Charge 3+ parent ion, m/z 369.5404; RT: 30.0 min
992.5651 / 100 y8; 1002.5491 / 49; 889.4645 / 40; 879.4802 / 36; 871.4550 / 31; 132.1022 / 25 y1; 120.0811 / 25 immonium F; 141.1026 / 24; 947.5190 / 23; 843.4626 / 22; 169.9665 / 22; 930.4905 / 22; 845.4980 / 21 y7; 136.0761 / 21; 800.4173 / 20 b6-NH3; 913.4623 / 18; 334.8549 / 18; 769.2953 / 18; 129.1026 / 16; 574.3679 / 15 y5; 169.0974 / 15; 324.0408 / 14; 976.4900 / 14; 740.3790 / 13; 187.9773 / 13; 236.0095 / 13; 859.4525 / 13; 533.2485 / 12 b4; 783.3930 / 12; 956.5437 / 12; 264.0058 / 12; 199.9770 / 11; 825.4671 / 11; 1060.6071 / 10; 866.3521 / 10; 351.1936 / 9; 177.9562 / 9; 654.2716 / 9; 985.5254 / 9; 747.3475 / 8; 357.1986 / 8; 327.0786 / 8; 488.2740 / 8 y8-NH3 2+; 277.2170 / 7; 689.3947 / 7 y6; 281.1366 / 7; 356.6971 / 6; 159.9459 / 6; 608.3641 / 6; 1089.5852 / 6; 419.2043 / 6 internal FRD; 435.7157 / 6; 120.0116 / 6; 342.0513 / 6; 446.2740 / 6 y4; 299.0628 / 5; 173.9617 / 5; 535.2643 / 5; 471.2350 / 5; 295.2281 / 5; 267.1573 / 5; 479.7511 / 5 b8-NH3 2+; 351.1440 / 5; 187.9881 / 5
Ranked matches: {"NFRDKRSAL": 0.99}
Elemental formula: C47H79N17O14
Monoisotopic mass: 1105.5992 Da
Mass error: +0.1 ppm
Matched intensity: 27%
Bond coverage: 6 of 8
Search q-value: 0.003
Protein's organism: Homo sapiens
Observed mass: 1105.599 Da
Order not fixed by the main ion series: R6-A8

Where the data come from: Taxon: Homo sapiens. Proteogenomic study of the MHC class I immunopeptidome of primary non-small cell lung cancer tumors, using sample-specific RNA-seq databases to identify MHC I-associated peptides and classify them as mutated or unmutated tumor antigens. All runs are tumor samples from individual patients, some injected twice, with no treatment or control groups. Recorded for this sample: material: lung tumor tissue; clinical group: non-small cell lung carcinoma; extract: MHC class I immunoprecipitation (W6/32), eluted peptides. Proteolytic digestion was not part of the sample preparation. What were the spectra measured on? orbitrap.